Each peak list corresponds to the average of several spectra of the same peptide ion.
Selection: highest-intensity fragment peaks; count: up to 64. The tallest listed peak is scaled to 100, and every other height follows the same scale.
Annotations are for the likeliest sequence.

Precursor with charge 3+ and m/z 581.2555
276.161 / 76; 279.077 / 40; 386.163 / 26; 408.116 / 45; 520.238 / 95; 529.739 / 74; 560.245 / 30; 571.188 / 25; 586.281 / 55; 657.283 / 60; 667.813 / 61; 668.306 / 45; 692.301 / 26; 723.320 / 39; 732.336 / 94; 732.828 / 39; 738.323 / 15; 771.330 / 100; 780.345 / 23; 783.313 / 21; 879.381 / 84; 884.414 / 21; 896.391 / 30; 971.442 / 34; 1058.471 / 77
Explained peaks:
276.161 y2
520.238 y4
657.283 y5
386.163 y6^2
884.414 y7
1058.471 y9
529.739 y9^2
586.281 y10^2
667.813 y11^2
732.336 y12^2
279.077 b2
408.116 b3
571.188 b4
771.330 b6
971.442 b8
723.320 y12-H2O^2
668.306 y11^2+i
732.828 y12^2+i
Hits:
#1 M(ox)MEYLSSLNHEDTR 0.60
#2 MM(ox)EYLSSLNHEDTR 0.35

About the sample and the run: The sample material stems from Zea mays. Fragmentation method: CID.